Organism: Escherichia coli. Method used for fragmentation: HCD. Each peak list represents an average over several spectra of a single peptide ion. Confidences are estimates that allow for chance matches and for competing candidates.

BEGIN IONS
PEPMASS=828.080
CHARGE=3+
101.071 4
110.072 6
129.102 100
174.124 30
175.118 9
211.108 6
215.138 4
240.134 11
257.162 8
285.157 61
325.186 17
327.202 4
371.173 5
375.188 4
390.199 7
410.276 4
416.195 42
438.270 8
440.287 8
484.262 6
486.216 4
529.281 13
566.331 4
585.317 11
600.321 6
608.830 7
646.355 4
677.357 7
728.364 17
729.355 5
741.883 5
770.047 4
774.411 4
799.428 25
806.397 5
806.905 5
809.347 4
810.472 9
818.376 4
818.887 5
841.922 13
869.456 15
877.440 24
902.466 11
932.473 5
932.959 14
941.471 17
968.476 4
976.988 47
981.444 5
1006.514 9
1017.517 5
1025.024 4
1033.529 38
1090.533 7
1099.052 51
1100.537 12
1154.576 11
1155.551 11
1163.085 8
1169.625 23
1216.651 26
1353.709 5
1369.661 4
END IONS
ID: (cm)-VQMLAQAAEEHPLHGGTGIAHTR
Reliability: firm
Calculated mass: 2481.2183 Da | Backbone bonds with an ion: 15 of 22 | Protein: Glutamine--fructose-6-phosphate aminotransferase [isomerizing] (glmS, P17169) | Protein positions: 52-74 | Organism: Escherichia coli | Residues whose order the peaks leave open: P12-L13, G15-I19, A20-T22
Peak labels: 101.071 -> imm Q, 110.072 -> imm H, 175.118 -> y1, 484.262 -> y4, 600.321 -> y12-NH3^2, 608.830 -> y12^2, 677.357 -> y13^2, 729.355 -> b6, 741.883 -> y14^2, 806.397 -> y15^2, 806.905 -> y15^2 M+1, 841.922 -> y16^2, 869.456 -> y9, 877.440 -> y17^2, 932.473 -> y18-H2O^2, 932.959 -> y18-NH3^2, 941.471 -> y18^2, 968.476 -> y19-NH3^2, 976.988 -> y19^2, 1006.514 -> y10, 1025.024 -> y20-NH3^2, 1033.529 -> y20^2, 1090.533 -> y21-NH3^2, 1099.052 -> y21^2, 1154.576 -> b22^2, 1163.085 -> y22^2, 1216.651 -> y12, 1353.709 -> y13